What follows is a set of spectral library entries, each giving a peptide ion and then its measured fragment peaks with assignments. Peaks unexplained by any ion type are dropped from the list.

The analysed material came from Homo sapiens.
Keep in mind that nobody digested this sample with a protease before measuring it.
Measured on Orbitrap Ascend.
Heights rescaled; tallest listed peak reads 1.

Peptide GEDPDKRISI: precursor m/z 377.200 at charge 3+
132.102 [0.02] <y1> / 159.077 [0.18] <a2> / 185.092 [0.08] <int DP-CO> / 187.072 [0.08] <b2> / 201.124 [0.01] <y2-H2O>
213.087 [0.09] <int DP> / 219.134 [0.04] <y2> / 284.089 [0.01] <b3-H2O> / 300.197 [0.02] <y5-NH3²⁺> / 302.099 [0.01] <b3>
328.114 [0.02] <int DPD> / 485.319 [0.02] <int KRIS> / 488.320 [0.07] <y4> / 497.284 [0.04] <int PDKR> / 610.368 [0.01] <int PDKRI>
616.415 [0.39] <y5> / 697.399 [0.15] <int PDKRIS> / 714.421 [0.01] <y6-NH3> / 731.442 [0.38] <y6> / 810.483 [0.07] <y7-H2O>
828.496 [1.00] <y7> / 926.496 [0.04] <y8-NH3> / 943.521 [0.18] <y8> / 1054.552 [0.09] <y9-H2O>
Chance of being right: 99%

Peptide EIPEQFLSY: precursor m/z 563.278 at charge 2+
120.081 [1.00] <immonium F> / 136.076 [0.40] <immonium Y> / 182.081 [0.73] <y1> / 215.139 [0.58] <a2> / 243.134 [0.12] <b2>
251.104 [0.08] <y2-H2O> / 269.113 [0.94] <y2> / 355.162 [0.73] <int PEQ> / 502.230 [0.44] <int PEQF> / 597.291 [0.11] <b5>
615.315 [0.26] <int PEQFL> / 657.326 [0.07] <y5> / 702.348 [0.21] <int PEQFLS> / 716.362 [0.07] <a6> / 726.346 [0.12] <b6-H2O>
727.331 [0.10] <b6-NH3> / 744.357 [0.44] <b6> / 829.443 [0.05] <a7> / 857.441 [0.12] <b7> / 865.410 [0.19] <y7-H2O>
883.427 [0.09] <y7>
Chance of being right: 99%

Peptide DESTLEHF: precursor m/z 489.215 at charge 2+
110.071 [0.16] <immonium H> / 120.081 [0.52] <immonium F> / 217.082 [0.94] <a2> / 245.076 [0.46] <b2> / 303.145 [0.28] <y2>
414.175 [0.13] <y3-H2O> / 545.276 [0.13] <y4> / 646.328 [0.18] <y5> / 733.353 [1.00] <y6>
Chance of being right: 95%